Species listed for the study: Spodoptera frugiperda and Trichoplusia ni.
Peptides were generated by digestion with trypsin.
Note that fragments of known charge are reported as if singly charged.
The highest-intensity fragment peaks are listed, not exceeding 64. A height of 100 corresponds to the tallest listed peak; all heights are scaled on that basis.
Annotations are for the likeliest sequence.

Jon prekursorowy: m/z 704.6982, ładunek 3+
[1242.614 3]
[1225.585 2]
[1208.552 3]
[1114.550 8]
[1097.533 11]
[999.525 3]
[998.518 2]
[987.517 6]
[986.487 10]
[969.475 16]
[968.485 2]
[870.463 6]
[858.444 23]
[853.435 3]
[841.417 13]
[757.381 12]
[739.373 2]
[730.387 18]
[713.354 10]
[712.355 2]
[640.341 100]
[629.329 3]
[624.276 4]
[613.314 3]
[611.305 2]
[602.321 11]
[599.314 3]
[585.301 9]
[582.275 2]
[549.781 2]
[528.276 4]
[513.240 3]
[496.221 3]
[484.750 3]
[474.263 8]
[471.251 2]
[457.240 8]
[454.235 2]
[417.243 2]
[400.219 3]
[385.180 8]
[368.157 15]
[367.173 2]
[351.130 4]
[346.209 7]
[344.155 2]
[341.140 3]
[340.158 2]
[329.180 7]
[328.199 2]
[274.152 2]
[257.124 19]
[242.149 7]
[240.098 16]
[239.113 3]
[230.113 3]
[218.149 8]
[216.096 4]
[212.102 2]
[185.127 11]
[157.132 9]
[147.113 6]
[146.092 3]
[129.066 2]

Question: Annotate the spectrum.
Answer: 147.113 y1 +K, 218.149 y2 +A, 346.209 y3 +Q, 474.263 y4 +Q, 602.321 y5 +Q, 730.387 y6 +Q, 858.444 y7 +Q, 986.487 y8 +Q, 1114.550 y9 +Q, 1242.614 y10 +Q, 185.127 b2 +LA, 400.219 b4 +SQ, 528.276 b5 +Q, 629.329 b6 +T, 757.381 b7 +Q, 870.463 b8 +L, 998.518 b9 +Q, 328.199 y3-18, 329.180 y3-17, 457.240 y4-17, 585.301 y5-17, 713.354 y6-17, 841.417 y7-17, 969.475 y8-17, 1097.533 y9-17, 1225.585 y10-17, 611.305 b6-18, 739.373 b7-18, 853.435 b8-17, 157.132 a2, 212.102 internal QT-18, 216.096 internal SQ, 230.113 internal QT, 242.149 internal QL, 257.124 internal QQ, 344.155 internal SQQ, 385.180 internal QQQ, 471.251 internal QTQL, 513.240 internal QQQQ, 999.525 b9 M+1

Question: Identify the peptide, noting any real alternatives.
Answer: LASQQTQLQQQQQQQQAK (confidence 99%)

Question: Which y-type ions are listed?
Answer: y1, y2, y3, y4, y5, y6, y7, y8, y9 and y10.

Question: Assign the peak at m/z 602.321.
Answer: Ion: y5. m/z: 602.321. Corresponds to the last 5 residues (QQQAK), charge 1+.